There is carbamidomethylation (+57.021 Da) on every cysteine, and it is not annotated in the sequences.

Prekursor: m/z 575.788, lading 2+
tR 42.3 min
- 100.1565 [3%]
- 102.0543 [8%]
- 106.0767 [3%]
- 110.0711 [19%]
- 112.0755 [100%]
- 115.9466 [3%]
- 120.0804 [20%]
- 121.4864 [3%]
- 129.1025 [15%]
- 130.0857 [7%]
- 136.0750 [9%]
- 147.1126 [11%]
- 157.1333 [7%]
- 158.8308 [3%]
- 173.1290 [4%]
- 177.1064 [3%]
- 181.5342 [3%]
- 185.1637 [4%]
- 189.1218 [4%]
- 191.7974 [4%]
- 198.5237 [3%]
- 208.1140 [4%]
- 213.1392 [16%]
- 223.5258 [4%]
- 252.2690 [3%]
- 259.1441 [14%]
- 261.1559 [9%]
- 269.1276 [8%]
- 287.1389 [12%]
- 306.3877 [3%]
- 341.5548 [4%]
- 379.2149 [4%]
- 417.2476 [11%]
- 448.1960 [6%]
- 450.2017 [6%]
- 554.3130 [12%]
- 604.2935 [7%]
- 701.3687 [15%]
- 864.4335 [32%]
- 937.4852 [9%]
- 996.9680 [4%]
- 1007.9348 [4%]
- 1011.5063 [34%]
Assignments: 147.1126 is y1, 261.1559 is y2, 417.2476 is y4, 701.3687 is y6, 864.4335 is y7, 1011.5063 is y8, 287.1389 is b2, 450.2017 is b3, 129.1025 is y1-H2O, 130.0857 is y1-NH3, 269.1276 is b2-H2O, 112.0755 is a1, 259.1441 is a2, 448.1960 is int(YFH), 110.0711 is imm. H, 120.0804 is imm. F, 136.0750 is imm. Y
Interpretation: [+42.0106]-PFYFHGVNK
Certainty: firm, 99%
Elemental formula: C57H75N13O13 | Theoretical neutral mass: 1149.5607 Da | Explained intensity: 72% | Cleavages seen: 6 of 8 | Order taken from the database: F4-H5, G6-V7

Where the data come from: Source species: Homo sapiens. The protease here was trypsin. Note that fragmentation was by HCD.